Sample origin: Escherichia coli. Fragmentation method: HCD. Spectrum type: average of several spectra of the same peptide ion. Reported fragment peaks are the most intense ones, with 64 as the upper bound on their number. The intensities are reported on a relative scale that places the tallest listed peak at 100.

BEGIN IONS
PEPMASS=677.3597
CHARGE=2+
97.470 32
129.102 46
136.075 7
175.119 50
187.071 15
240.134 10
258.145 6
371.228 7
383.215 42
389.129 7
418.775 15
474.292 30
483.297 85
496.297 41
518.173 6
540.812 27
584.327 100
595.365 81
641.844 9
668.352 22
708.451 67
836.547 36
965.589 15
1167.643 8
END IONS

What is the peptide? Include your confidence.
ADSN(deam)EKIVIAHR (near certain, 99%)

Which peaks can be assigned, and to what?
175.119 is y1 | 383.215 is y3 | 496.297 is y4 | 595.365 is y5 | 708.451 is y6 | 836.547 is y7 | 418.775 is y7++ | 965.589 is y8 | 483.297 is y8++ | 540.812 is y9++ | 1167.643 is y10 | 584.327 is y10++ | 641.844 is y11++ | 187.071 is b2 | 389.129 is b4 | 518.173 is b5 | 474.292 is y8-H2O++ | 668.352 is precursor-H2O++ | 240.134 is internal EK-H2O | 258.145 is internal EK | 371.228 is internal EKI

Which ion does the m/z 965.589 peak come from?
You are looking at y8 at m/z 965.589, which corresponds to the last 8 residues (EKIVIAHR), charge 1+.

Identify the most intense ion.
The peak at m/z 584.327 belongs to y10++, i.e. the last 10 residues (SNEKIVIAHR), charge 2+.

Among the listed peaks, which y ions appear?
y1, y3, y4, y5, y6, y7, y8, y9, y10 and y11.

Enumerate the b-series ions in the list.
b2, b4 and b5.